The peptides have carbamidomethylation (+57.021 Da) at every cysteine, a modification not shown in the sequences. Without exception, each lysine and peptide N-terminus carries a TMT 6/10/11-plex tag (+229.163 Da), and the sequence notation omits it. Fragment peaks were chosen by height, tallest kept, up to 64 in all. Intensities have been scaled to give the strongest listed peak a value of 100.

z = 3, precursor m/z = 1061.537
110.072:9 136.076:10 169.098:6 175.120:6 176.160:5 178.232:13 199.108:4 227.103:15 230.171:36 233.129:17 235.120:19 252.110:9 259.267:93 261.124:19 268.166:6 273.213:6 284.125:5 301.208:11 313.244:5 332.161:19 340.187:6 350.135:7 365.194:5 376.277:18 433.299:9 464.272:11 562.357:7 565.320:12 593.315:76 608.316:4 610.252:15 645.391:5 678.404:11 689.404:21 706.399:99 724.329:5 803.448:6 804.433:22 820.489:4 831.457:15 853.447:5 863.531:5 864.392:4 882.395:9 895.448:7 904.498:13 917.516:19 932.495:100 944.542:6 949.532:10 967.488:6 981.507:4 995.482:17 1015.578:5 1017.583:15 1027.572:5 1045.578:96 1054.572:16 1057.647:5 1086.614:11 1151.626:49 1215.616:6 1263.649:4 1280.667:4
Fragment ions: 110.072 is imm H | 136.076 is imm Y | 199.108 is internal-PE-CO | 227.103 is internal-PE | 230.171 is intact tag | 233.129 is internal-PY-CO | 235.120 is internal-PH | 261.124 is internal-PY | 273.213 is a1+ | 301.208 is b1+ | 332.161 is internal-PYA | 340.187 is internal-ELP | 350.135 is internal-AYD | 464.272 is b2+ | 565.320 is a3+ | 593.315 is b3+ | 608.316 is y8++ | 610.252 is internal-PYAYD | 678.404 is a4+ | 689.404 is y4-CH4SO+ | 706.399 is b4+ | 803.448 is b5+ | 804.433 is y5-CH4SO+ | 820.489 is internal-PHIDK | 904.498 is a6+ | 917.516 is y6-CH4SO+ | 932.495 is b6+ | 949.532 is internal-PHIDKE | 981.507 is y6+ | 1017.583 is a7+ | 1027.572 is b7-H2O+ | 1045.578 is b7+ | 1054.572 is y7-CH4SO+ | 1151.626 is y8-CH4SO+ | 1215.616 is y8+ | 1280.667 is y9-CH4SO+
Proposed peptide: AYELPELPYAYDALEPHIDKETM[+15.9949]
Probability correct: 80%
Could also be: AYELPELPYAYDALEP[+15.9949]HIDKETM (10%)
Protein: Superoxide dismutase [Mn] (sodA, P54375)
Residues: 2-24
Species: Bacillus subtilis

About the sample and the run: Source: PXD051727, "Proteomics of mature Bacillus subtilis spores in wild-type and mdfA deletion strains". The sample under study is from Bacillus subtilis PY79. Recorded for this sample: strain: PY79; material: mature spores; extract: high pH reversed-phase peptide fraction; fraction: 2. Proteins were proteolysed with trypsin. What were the spectra measured on? Orbitrap Fusion.